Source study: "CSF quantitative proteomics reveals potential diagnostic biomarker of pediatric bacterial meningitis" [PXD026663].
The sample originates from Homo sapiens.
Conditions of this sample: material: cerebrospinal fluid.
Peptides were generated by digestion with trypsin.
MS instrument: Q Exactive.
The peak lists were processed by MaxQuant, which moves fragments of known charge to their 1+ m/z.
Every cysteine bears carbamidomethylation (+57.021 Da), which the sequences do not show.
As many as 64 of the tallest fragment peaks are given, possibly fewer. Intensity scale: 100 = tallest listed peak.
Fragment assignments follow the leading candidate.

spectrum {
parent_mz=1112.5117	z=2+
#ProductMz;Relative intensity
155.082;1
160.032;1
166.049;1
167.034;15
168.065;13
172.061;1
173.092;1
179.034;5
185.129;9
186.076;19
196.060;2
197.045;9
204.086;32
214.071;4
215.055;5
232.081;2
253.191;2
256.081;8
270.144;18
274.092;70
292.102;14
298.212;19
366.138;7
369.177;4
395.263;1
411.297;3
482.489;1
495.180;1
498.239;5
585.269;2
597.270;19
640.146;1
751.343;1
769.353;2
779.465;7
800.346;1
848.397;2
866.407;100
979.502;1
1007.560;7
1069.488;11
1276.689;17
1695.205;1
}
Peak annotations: 155.082: y2-H2O | 168.065: oxonium HexNAc-2H2O | 173.092: y2 | 185.129: b2 | 186.076: oxonium HexNAc-H2O | 204.086: oxonium HexNAc | 270.144: y3 | 274.092: oxonium NeuAc-H2O | 292.102: oxonium NeuAc | 298.212: b3 | 366.138: oxonium HexHexNAc | 369.177: int PPSS | 411.297: b4 | 498.239: y5 | 585.269: y6 | 597.270: int PPSSPM | 751.343: y8-H2O | 769.353: y8 | 779.465: b8 | 848.397: y9-H2O | 866.407: y9 | 1007.560: b10 | 1276.689: Y0
Peptide call: ALLIPPSSPMPGP plus O-linked sugar of composition HexNAc1Hex1NeuAc2 (+947.323 Da), site not determined
Confidence in the match: 0.90
Not ruled out: none